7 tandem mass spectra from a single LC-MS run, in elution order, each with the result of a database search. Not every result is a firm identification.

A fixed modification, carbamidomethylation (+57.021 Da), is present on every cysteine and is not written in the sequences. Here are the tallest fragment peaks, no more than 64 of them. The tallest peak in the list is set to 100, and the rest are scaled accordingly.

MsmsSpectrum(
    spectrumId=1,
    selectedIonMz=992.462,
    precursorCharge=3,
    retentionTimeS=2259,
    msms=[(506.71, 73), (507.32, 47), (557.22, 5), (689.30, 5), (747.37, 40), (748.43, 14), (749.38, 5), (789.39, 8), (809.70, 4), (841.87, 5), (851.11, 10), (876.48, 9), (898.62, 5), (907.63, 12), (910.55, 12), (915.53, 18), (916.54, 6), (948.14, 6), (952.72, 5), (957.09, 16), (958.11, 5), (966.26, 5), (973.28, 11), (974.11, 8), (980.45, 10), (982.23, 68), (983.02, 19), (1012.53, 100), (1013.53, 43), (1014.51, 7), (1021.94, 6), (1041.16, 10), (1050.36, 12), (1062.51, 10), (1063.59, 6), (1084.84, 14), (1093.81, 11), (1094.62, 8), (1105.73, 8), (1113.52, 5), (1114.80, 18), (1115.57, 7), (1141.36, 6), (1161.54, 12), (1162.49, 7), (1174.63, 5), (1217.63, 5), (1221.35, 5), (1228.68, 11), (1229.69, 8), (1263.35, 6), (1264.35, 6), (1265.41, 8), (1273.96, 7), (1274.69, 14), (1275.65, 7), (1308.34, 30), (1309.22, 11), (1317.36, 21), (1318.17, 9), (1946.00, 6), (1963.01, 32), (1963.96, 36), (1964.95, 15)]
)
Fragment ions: 747.37 is y7+, 915.53 is y9+ +PA, 1012.53 is y10+ +P, 506.71 is y10++, 1113.52 is y11+ +T, 557.22 is y11++, 1228.68 is y12+ +D, 851.11 is y16++, 907.63 is y17++ +L, 957.09 is y18++ +V, 1050.36 is y20++ +GE, 1093.81 is y21++ +S, 1273.96 is y24++ +SCL, 1317.36 is y25++ +S, 789.39 is b7+, 876.48 is b8+ +S, 1062.51 is b10+ +GE, 1161.54 is b11+ +V, 1274.69 is b12+ +L, 809.70 is b15++ +DDL, 1963.01 is b18+ +EDT, 982.23 is b18++, 1114.80 is b21++ +PPA, 1263.35 is b24++ +PEA, 841.87 is y16-H2O++, 948.14 is y18-H2O++, 1041.16 is y20-H2O++, 1308.34 is y25-H2O++, 973.28 is b18-H2O++, 1105.73 is b21-H2O++, 748.43 is y7+ iso1, 916.54 is y9+ iso1, 1013.53 is y10+ iso1, 1063.59 is b10+ iso1, 1162.49 is b11+ iso1, 1229.69 is y12+ iso1, 1275.65 is b12+ iso1, 1963.96 is b18+ iso1
Top candidate: DLISSCLSGEVLDDLEDTPPAPEASSEK as its M+1 isotope 99%
Formula: C124H200N30O52S
Calculated monoisotopic mass: 2973.3649 Da
Matched intensity: 75%
Species: Eubacterium limosum
Stretches of unproven order: D1-I3, S5-L7, G9-E10, D13-L15, P20-A21, P22-A24, S25-K28

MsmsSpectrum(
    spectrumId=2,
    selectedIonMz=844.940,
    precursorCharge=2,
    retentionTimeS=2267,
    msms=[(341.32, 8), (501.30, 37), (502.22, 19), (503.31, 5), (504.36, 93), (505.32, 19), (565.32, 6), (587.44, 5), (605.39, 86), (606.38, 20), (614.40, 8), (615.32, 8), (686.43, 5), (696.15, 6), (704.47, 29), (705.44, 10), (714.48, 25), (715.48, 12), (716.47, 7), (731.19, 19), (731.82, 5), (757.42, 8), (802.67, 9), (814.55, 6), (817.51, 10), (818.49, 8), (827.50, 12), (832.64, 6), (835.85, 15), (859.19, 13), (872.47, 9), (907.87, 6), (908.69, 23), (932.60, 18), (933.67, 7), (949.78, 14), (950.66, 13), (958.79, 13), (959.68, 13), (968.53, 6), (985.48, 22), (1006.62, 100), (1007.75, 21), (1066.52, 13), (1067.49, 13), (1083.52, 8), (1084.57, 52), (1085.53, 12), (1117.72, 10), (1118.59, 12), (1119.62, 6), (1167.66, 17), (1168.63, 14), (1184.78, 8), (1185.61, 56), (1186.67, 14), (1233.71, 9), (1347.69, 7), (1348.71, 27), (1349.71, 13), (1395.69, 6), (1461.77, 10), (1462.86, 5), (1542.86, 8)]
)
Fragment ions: 504.36 is y4+, 605.39 is y5+ +T, 704.47 is y6+ +V, 817.51 is y7+ +I, 932.60 is y8+ +D, 1118.59 is y10+ +GQ[+0.9840], 1233.71 is y11+ +D, 1348.71 is y12+ +D, 1461.77 is y13+ +L, 341.32 is b3+ +NLL, 757.42 is b7+, 872.47 is b8+ +D, 985.48 is b9+ +I, 1084.57 is b10+ +V, 1185.61 is b11+ +T, 1395.69 is b13+ +PL, 1542.86 is b14+ +F, 587.44 is y5-H2O+, 686.43 is y6-H2O+, 968.53 is b9-NH3+, 1066.52 is b10-H2O+, 1167.66 is b11-H2O+, 835.85 is precursor-H2O++, 505.32 is y4+ iso1, 606.38 is y5+ iso1, 705.44 is y6+ iso1, 933.67 is y8+ iso1, 1085.53 is b10+ iso1, 1119.62 is y10+ iso1, 1168.63 is b11-H2O+ iso1, 1186.67 is b11+ iso1, 1349.71 is y12+ iso1, 1462.86 is y13+ iso1
Top candidate: NLLDDGQ[+0.9840]DIVTPLFK 95%
Formula: C76H121N17O26
Calculated monoisotopic mass: 1687.8669 Da
Matched intensity: 58%
Stretches of unproven order: N1-L2, G6-Q7, P12-L13

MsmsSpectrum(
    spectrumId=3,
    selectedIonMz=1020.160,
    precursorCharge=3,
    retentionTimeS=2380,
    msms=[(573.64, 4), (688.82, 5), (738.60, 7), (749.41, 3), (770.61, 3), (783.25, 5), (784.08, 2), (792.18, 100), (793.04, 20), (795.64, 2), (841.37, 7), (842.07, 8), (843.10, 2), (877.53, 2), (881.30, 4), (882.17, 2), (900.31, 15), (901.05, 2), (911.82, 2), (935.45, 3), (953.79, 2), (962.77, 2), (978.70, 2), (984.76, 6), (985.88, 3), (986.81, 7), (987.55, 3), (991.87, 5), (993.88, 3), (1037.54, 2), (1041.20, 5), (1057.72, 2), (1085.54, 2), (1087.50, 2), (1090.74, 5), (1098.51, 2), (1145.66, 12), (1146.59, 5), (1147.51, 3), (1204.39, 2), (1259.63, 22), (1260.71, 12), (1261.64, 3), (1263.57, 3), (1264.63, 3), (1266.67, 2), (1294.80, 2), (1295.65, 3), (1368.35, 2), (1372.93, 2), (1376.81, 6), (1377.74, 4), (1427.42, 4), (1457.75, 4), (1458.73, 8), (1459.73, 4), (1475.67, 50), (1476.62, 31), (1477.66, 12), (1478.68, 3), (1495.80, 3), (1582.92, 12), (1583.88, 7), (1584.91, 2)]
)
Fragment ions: 749.41 is y6+, 935.45 is y8+ +GE, 1145.66 is y10+ +PL, 1259.63 is y11+ +N, 1372.93 is y12+ +I, 1582.92 is y14+ +PL, 792.18 is y14++, 962.77 is y17++ +ELV, 1266.67 is y22++, 1263.57 is b11+, 1475.67 is b13+ +LV, 738.60 is b13++, 900.31 is b16++ +PLI, 1090.74 is b20++, 1457.75 is b13-H2O+, 1458.73 is b13-NH3+, 1146.59 is y10+ iso1, 1260.71 is y11+ iso1, 1264.63 is b11+ iso1, 1459.73 is b13-NH3+ iso1, 1476.62 is b13+ iso1, 1583.88 is y14+ iso1
Top candidate: INALNMDCSDELVPLINPLGEENSIMR as its M+1 isotope 90%
Formula: C128H213N35O45S3
Calculated monoisotopic mass: 3056.4617 Da
Matched intensity: 65%
Species: Eubacterium limosum
Stretches of unproven order: I1-N5, M6-D10, L12-V13, P14-L15, P18-L19, E22-R27

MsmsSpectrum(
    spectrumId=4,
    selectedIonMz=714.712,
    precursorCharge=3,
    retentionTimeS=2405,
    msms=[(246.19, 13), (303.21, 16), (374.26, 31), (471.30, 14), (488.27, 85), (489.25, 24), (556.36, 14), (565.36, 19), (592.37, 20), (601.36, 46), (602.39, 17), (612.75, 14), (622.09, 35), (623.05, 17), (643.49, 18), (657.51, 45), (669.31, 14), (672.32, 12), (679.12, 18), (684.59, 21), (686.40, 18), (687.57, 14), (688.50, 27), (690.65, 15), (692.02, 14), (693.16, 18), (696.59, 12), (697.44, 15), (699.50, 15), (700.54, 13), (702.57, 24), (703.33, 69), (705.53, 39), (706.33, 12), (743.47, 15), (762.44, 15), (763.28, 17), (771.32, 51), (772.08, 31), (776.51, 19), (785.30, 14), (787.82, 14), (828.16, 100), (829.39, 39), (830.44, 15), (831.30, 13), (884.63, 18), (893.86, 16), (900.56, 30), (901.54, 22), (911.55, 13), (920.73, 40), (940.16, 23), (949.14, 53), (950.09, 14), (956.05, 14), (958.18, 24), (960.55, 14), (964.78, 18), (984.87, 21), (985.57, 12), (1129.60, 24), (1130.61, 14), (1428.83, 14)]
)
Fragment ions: 246.19 is y2+ +AR, 303.21 is y3+ +G, 374.26 is y4+ +A, 488.27 is y5+ +N, 601.36 is y6+ +L, 900.56 is y9+ +ADL, 785.30 is y16++, 958.18 is y19++ +LTM, 686.40 is b6+, 1129.60 is b11+, 565.36 is b11++, 622.09 is b12++ +L, 657.51 is b13++ +A, 1428.83 is b14+ +D, 771.32 is b15++ +L, 828.16 is b16++ +L, 920.73 is b18++ +NA, 949.14 is b19++ +G, 984.87 is b20++ +A, 471.30 is y5-NH3+, 697.44 is y7-NH3+, 776.51 is y16-H2O++, 762.44 is b15-H2O++, 911.55 is b18-H2O++, 940.16 is b19-H2O++, 556.36 is b5-NH3+ or b11-H2O++, 489.25 is y5+ iso1, 602.39 is y6+ iso1, 1130.61 is b11+ iso1
Top candidate: QVLTMLAEN[+0.9840]GALADLLNAGAR 90%
Formula: C91H156N26O31S
Calculated monoisotopic mass: 2141.1151 Da
Matched intensity: 56%
Stretches of unproven order: Q1-V2, L3-M5, A7-A11

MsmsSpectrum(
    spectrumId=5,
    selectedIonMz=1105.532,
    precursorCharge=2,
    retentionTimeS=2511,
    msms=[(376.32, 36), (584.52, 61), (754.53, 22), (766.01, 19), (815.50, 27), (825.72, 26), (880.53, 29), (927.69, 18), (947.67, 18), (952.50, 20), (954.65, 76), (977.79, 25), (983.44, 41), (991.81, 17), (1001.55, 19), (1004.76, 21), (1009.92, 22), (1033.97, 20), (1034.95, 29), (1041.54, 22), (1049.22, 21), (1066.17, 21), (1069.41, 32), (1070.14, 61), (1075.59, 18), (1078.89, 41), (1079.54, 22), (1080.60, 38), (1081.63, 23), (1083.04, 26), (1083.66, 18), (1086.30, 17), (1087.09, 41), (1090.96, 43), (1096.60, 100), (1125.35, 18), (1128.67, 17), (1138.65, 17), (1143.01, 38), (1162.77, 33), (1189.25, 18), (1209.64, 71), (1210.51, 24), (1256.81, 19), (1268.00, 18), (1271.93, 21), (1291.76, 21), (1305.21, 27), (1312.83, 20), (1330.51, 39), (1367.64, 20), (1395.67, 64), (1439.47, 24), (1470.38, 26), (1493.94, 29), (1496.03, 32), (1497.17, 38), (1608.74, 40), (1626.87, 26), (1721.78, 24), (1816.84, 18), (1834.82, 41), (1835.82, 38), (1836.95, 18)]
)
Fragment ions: 376.32 is y3+ +TQK, 880.53 is y7+, 1080.60 is y9+ +EA, 1209.64 is y10+ +E, 1395.67 is y11+ +W, 815.50 is b8+, 1001.55 is b9+ +W, 1330.51 is b12+ +EEA, 1493.94 is b13+ +Y, 1608.74 is b14+ +D, 1721.78 is b15+ +L, 1834.82 is b16+ +I, 983.44 is b9-H2O+, 1816.84 is b16-H2O+, 1096.60 is precursor-H2O++, 1081.63 is y9+ iso1, 1210.51 is y10+ iso1, 1835.82 is b16+ iso1
Top candidate: N[+0.9840]GVLEEATWEEAYDLITQK 95%
Formula: C98H148N22O36
Calculated monoisotopic mass: 2209.0427 Da
Matched intensity: 36%
Stretches of unproven order: N1-T8, E11-A12, T17-K19

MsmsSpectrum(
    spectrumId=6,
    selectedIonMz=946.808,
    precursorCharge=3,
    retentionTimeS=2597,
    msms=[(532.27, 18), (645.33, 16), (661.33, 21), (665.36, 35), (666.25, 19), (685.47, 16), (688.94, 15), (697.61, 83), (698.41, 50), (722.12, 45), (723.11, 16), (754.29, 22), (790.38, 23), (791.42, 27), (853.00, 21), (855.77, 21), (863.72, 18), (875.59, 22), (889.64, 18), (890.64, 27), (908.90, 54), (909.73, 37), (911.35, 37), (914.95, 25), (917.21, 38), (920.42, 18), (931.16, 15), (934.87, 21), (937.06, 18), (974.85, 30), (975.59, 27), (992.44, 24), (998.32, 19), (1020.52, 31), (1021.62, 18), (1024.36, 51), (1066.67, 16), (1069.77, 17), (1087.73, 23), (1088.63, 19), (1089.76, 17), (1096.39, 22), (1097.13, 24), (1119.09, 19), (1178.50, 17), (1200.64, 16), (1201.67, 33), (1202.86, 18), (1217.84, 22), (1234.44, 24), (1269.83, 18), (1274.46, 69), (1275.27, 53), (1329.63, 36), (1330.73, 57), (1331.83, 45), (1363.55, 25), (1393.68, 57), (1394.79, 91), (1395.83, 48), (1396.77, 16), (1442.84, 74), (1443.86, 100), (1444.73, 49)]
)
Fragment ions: 532.27 is y4+, 661.33 is y5+ +E, 790.38 is y6+ +E, 1020.52 is y8+ +MV, 1393.68 is y11+ +PYL, 697.61 is y11++, 645.33 is b6+, 1201.67 is b11+, 1330.73 is b12+ +E, 1443.86 is b13+ +I, 908.90 is b16++ +PYL, 1024.36 is b18++ +MV, 1217.84 is b21++ +EEE, 1274.46 is b22++ +L, 1087.73 is y18-H2O++, 974.85 is b17++ or y16++, 1021.62 is y8+ iso1, 1202.86 is b11+ iso1, 1444.73 is b13+ iso1
Top candidate: VIDFAVQN[+0.9840]AEIEIPYLMVEEELDR as its M+2 isotope 65%; else VIDFAVQ[+0.9840]NAEIEIPYLMVEEELDR as its M+2 isotope 20%; else VIDFAVQNAEIEIPYLMVEEELDR as its M+3 isotope 5%
Species: Eubacterium limosum

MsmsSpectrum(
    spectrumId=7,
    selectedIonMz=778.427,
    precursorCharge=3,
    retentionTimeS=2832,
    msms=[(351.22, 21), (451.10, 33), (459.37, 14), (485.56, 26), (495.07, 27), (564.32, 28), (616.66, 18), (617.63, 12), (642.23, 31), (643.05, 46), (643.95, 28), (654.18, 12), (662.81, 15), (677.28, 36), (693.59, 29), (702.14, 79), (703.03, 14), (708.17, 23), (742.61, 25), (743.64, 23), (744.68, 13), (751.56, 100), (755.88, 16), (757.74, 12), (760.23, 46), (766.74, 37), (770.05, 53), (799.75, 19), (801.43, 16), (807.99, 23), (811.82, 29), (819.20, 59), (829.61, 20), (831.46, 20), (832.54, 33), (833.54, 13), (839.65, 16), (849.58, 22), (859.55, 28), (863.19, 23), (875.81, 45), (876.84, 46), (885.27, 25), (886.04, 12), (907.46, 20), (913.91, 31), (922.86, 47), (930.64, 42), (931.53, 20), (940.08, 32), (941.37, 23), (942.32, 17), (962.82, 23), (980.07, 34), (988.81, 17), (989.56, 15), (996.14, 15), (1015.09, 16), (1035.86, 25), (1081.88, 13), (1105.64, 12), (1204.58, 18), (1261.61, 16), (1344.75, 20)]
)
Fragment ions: 451.10 is y3+ +FER, 564.32 is y4+ +L, 677.28 is y5+ +L, 616.66 is y10++, 702.14 is y12++ +GN, 751.56 is y13++ +V, 807.99 is y14++ +I, 922.86 is y16++ +TQ, 1035.86 is y18++ +LI, 831.46 is b7+, 930.64 is b8+ +V, 1344.75 is b12+, 885.27 is b16++, 941.37 is b17++ +L, 1015.09 is b18++ +F, 931.53 is b8+ iso1
Top candidate: DFLITQIVGNENPLTLLFER as its M+1 isotope 99%
Formula: C107H170N26O32
Calculated monoisotopic mass: 2331.2474 Da
Matched intensity: 32%
Stretches of unproven order: D1-F2, T5-Q6, G9-N10, E11-N12, P13-T15, E19-R20

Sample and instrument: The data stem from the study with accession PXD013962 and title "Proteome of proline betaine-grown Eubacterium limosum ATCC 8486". In terms of species, the sample is from Eubacterium limosum. Anaerobic cultures harvested at OD600 0.45; cryogrinding, RIPA and urea/thiourea lysis, TCA precipitation, trypsin digestion; 2D LC (high-pH C18, 8 fractions, then low-pH C18) on Orbitrap Fusion with CID/ETD ion-trap MS2. Sample conditions: strain: ATCC 8486; material: cells; medium: defined medium with 50 mM proline betaine; treatment: growth substrate proline betaine. Digestion enzyme: trypsin. MS instrument: Orbitrap Fusion. Expect fragment mass errors of up to 0.5 m/z.